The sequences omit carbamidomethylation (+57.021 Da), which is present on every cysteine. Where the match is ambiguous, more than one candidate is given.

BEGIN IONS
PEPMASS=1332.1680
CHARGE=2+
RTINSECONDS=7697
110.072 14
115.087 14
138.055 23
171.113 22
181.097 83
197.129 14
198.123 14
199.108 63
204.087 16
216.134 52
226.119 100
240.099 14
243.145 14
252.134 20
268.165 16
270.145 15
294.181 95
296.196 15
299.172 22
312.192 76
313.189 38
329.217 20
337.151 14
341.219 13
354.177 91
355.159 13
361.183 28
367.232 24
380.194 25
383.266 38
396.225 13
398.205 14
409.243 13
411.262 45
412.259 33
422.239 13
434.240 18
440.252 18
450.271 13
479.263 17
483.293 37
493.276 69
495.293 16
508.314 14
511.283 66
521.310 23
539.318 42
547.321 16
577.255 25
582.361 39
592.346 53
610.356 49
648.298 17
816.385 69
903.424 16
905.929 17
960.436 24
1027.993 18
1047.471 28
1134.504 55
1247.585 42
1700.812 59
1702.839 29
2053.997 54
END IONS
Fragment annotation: y3 at 361.183, y5 at 577.255, y6 at 648.298, y8 at 816.385, y9 at 903.424, y10 at 960.436, y11 at 1047.471, y12 at 1134.504, y13 at 1247.585, y17 at 1700.812, y20 at 2053.997, b5 at 398.205, b6 at 511.283, b7 at 610.356, y18-H2O(2+) at 905.929, b5-H2O at 380.194, b6-H2O at 493.276, b7-H2O at 592.346, a6 at 483.293, a7 at 582.361, int APT-H2O at 252.134, int APT at 270.145, int PTL-H2O at 294.181, int PTL at 312.192, int QPE-H2O at 337.151, int QVL at 341.219, int PQQ at 354.177, int QPE at 355.159, int PTLV at 411.262, int PTLVP at 508.314
Sequences that fit:
  GAAPTLVPQQPEQVLSSGSPAASEARD [99%]
Modified residues: none | Calculated mass: 2662.3198 Da | Precursor mass error: +0.6 ppm | Share of listed intensity explained: 57% | Species: Homo sapiens | Measured neutral mass: 2662.321 Da

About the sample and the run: The sample derives from Homo sapiens. Sample conditions: material: peripheral blood mononuclear cells; treatment: inflammatory stimulation plus dexamethasone; extract: nuclear proteins; method: Q Exactive LC-MS/MS. Fragmentation was done with HCD.